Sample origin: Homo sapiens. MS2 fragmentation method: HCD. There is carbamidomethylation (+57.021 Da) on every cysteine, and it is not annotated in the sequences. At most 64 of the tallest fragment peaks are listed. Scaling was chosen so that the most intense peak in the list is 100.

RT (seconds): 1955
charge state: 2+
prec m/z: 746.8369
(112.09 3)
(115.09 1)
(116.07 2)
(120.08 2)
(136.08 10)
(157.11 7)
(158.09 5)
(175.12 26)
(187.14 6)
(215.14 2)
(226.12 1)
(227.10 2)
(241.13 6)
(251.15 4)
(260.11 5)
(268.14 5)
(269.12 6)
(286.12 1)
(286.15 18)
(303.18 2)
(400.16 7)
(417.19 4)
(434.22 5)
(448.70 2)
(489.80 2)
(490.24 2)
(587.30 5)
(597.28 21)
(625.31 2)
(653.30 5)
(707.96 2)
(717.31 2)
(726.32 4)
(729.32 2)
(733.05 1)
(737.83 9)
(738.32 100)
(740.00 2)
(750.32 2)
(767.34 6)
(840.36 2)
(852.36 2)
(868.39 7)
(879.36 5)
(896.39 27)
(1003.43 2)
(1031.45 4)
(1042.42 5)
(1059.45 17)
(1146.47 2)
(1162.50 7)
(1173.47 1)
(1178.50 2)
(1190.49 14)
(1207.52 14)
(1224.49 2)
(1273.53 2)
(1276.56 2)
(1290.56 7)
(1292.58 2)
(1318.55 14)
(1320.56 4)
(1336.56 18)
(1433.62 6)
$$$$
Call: REGFYNEYMQR
Probability correct: 99%
Modified residues: none
Monoisotopic mass: 1491.6565 Da
Precursor mass error: +1.8 ppm
Matched intensity: 84%
From protein: Phosphoethanolamine/phosphocholine phosphatase (PHOSPHO1, Q8TCT1)
Residues: 64-74
Protein's organism: Homo sapiens
Observed mass: 1491.659 Da
Order not shown by the fragments: G3-F4
Explained peaks: [(112.09, "Imm-R-NH3"), (120.08, "Imm-F"), (136.08, "Imm-Y"), (157.11, "y1-H2O"), (158.09, "y1-NH3"), (175.12, "y1"), (260.11, "int MQ"), (268.14, "b2-H2O"), (269.12, "b2-NH3"), (286.15, "b2"), (303.18, "y2"), (417.19, "y3-NH3"), (434.22, "y3"), (448.70, "b7²⁺"), (490.24, "b4"), (597.28, "y4"), (625.31, "a5"), (653.30, "b5"), (726.32, "y5"), (737.83, "p-H2O²⁺"), (738.32, "p-NH3²⁺"), (750.32, "b6-NH3"), (767.34, "b6"), (840.36, "y6"), (868.39, "a7"), (879.36, "b7-NH3"), (896.39, "b7"), (1003.43, "y7"), (1031.45, "a8"), (1042.42, "b8-NH3"), (1059.45, "b8"), (1162.50, "a9"), (1173.47, "b9-NH3"), (1190.49, "b9"), (1207.52, "y9"), (1290.56, "a10"), (1318.55, "b10"), (1336.56, "y10")]